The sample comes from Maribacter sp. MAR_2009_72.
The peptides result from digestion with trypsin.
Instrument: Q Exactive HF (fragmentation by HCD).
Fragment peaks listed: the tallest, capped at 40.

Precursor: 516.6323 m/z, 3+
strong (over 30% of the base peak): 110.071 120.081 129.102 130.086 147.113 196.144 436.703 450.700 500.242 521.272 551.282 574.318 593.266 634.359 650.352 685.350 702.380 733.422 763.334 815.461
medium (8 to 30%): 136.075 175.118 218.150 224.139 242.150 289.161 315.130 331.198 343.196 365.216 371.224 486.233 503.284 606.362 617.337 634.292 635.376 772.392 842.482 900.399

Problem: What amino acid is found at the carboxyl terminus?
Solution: Lysine (K).

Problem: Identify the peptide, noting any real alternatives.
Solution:
#1 KYTQLVLQADQIK - 0.99

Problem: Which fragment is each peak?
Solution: y1+ at 147.113, y4+ at 503.284, y5+ at 574.318, y6+ at 702.380, y7+ at 815.461, b4+ at 521.272, b5+ at 634.359, b6+ at 733.422, y1-H2O+ at 129.102, y1-NH3+ at 130.086, y3-NH3+ at 371.224, y6-NH3+ at 685.350, b5-NH3+ at 617.337, a3+ at 365.216, a5+ at 606.362, internal QAD at 315.130, internal TQL at 343.196, Imm-Y at 136.075

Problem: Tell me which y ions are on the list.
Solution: y1, y4, y5, y6 and y7.

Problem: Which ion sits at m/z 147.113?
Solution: m/z 147.113: y1+, the last residue (K), charge 1+.

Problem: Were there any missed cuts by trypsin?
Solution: The peptide has 1, after K1.